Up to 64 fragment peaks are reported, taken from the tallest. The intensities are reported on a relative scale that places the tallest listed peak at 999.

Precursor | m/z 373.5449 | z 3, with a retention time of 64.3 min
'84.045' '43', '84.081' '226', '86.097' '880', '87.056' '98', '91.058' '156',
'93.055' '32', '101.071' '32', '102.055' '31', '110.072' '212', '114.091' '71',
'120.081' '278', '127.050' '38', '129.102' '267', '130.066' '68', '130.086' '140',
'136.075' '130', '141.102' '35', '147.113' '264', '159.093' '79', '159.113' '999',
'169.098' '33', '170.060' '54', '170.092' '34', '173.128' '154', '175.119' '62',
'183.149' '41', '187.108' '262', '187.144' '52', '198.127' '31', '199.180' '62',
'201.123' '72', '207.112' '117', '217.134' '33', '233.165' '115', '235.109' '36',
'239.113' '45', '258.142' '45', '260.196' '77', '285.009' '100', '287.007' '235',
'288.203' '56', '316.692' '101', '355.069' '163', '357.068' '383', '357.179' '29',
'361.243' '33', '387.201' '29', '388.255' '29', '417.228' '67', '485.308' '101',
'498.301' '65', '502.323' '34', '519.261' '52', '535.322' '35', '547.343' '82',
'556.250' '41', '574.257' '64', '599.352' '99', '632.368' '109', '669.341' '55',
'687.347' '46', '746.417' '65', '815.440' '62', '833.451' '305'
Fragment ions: 84.081 = K-NH3 immonium, 86.097 = L/I immonium, 110.072 = H immonium, 120.081 = F immonium, 129.102 = y1-H2O, 130.086 = y1-NH3, 147.113 = y1, 159.113 = a2, 169.098 = b2-H2O, 187.108 = b2, 207.112 = internal SF-CO, 235.109 = internal SF, 239.113 = internal TH, 260.196 = y2, 361.243 = y3, 417.228 = y7^2, 498.301 = y4, 599.352 = y5, 746.417 = y6, 815.440 = y7-H2O, 833.451 = y7
Matches:
  VSVSFTHTIK, 99%
Precursor mass error: -0.3 ppm
Cleavages seen: 8 of 9
Residues the ladder does not order: V1-S2

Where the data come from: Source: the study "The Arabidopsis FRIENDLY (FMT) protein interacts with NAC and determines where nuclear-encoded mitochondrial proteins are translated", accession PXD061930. In terms of species, the sample is from Arabidopsis thaliana. Recorded for this sample: material: seedlings; time: 8 days growth, 6 h biotin labelling; medium: liquid medium; extract: streptavidin-purified biotinylated proteins, on-bead trypsin digest. The peptides result from digestion with trypsin. The measurements were made on Q Exactive Plus.